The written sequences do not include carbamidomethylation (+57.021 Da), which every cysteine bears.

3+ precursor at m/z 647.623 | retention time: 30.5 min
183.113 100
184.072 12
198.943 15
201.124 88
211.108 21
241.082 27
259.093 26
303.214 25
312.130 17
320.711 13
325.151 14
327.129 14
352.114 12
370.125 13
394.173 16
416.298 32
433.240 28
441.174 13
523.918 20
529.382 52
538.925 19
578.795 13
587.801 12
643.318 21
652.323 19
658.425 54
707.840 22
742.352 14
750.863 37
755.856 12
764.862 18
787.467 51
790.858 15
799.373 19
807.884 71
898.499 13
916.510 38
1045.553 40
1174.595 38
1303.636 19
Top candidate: EVNS[Phospho]QEEEEEELLRK (0.99)
Modified residues: phosphorylation on S4
Formula: C76H126N21O36P
Backbone bonds with an ion: 9 of 14
Taxon: Homo sapiens
Precursor neutral mass: 1939.847 Da
Annotated peaks:
m/z 303.214: y2
m/z 416.298: y3
m/z 529.382: y4
m/z 658.425: y5
m/z 787.467: y6
m/z 916.510: y7
m/z 1045.553: y8
m/z 1174.595: y9
m/z 587.801: y9++
m/z 1303.636: y10
m/z 652.323: y10++
m/z 320.711: y5-H2O++
m/z 898.499: y7-H2O
m/z 578.795: y9-H2O++
m/z 643.318: y10-H2O++
m/z 707.840: y11-NH3++
m/z 750.863: y12-H3PO4++
m/z 807.884: y13-H3PO4++
m/z 211.108: b2-H2O
m/z 325.151: b3-H2O
m/z 201.124: a2
m/z 241.082: internal-EE-H2O
m/z 259.093: internal-EE

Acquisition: Sample organism: Homo sapiens. Sample conditions: strain: U2OS; material: cells; genotype: stable HA-RelA expression; treatment: vehicle (DMSO); dose: 0.1% DMSO; time: 120 min; medium: DMEM with 10% FBS; extract: anti-HA RelA immunoprecipitation, TiO2 phosphopeptide enrichment. The digestion used trypsin. The measurements used Q Exactive HF as the mass spectrometer and HCD for fragmentation.